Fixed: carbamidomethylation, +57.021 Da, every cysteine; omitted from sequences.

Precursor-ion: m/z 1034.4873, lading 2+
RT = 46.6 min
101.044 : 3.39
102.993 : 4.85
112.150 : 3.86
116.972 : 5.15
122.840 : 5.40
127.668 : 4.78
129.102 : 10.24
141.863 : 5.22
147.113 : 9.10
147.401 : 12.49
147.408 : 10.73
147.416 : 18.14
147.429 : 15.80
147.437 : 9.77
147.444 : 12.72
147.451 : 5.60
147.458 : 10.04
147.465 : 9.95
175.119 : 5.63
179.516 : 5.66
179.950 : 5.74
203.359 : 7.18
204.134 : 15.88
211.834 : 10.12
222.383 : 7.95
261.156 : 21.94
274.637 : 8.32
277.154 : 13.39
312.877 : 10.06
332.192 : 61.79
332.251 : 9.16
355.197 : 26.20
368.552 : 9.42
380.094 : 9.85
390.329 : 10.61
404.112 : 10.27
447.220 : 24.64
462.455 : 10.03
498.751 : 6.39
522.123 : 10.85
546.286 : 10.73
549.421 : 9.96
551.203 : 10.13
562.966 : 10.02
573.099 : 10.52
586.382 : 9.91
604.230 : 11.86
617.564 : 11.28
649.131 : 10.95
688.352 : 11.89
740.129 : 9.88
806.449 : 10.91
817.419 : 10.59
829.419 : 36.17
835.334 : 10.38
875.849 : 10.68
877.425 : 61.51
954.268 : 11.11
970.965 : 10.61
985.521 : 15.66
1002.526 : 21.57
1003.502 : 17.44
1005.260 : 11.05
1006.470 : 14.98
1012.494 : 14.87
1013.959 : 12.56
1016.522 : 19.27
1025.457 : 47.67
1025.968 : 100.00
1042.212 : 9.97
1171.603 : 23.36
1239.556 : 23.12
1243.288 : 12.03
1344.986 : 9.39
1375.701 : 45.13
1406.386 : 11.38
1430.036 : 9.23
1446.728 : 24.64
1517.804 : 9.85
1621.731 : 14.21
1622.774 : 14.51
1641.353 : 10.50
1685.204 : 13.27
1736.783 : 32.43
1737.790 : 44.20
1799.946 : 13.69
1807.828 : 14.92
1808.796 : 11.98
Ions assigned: {"y1": 147.113, "y2": 204.134, "y3": 261.156, "y4": 332.192, "y5": 447.220, "y6": 546.286, "y8": 829.419, "y9": 985.521, "y10": 1171.603, "y12": 1375.701, "y12(2+)": 688.352, "y13": 1446.728, "y16(2+)": 877.425, "b12": 1239.556, "b16": 1736.783, "b17": 1807.828, "y1-H2O": 129.102, "precursor-NH3(2+)": 1025.968, "b16 13C": 1737.790}
Suggested sequence: AGADSGYAGFWRPWVDAGGK (prob. 0.99)
PTMs: none
Chemical formula: C95H130N26O27
Precursor error: +0.1 ppm
Intensity explained: 43%
Measured neutral mass: 2066.960 Da
Order not shown by the fragments: A1-D4, S5-Y7, G9-F10, P13-W14

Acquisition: Which fragmentation method? HCD. Origin: chemical peptide synthesis.